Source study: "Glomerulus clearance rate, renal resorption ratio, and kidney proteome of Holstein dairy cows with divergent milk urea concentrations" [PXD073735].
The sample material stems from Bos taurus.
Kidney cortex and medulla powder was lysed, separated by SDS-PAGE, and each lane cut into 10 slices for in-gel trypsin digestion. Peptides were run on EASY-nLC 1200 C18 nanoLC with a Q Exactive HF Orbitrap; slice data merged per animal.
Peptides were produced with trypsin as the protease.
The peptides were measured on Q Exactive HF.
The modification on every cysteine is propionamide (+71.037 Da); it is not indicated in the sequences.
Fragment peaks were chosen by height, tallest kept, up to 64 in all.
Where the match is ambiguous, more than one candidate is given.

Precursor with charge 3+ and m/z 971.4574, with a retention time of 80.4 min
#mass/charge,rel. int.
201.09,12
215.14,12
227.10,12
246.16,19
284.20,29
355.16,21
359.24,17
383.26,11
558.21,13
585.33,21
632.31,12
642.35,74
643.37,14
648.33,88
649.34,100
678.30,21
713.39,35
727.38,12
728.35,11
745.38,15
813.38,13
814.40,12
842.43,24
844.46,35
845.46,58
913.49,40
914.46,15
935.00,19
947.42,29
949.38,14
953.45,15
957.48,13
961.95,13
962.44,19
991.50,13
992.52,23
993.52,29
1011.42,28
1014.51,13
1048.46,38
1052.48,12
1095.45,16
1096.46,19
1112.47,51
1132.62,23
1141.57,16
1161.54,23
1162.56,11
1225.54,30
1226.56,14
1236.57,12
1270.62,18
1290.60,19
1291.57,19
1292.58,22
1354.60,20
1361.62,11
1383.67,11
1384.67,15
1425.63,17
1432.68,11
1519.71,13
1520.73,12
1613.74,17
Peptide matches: {"SLGTGM[Oxidation]M[Oxidation]LSSWATSSIEEVAEAGPEAIR": "90%"}
Matched intensity: 14%
Bonds covered: 7 of 27
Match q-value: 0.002
Source protein: (S)-2-hydroxy-acid oxidase (HAO1, E1BC79)
Protein positions: 100-127
Species: Bos taurus
Assignments:
- y_3+, 359.24
- y_5+, 585.33
- y_6+, 642.35
- y_7+, 713.39
- y_8+, 842.43
- y_11+, 1141.57
- y_12+, 1270.62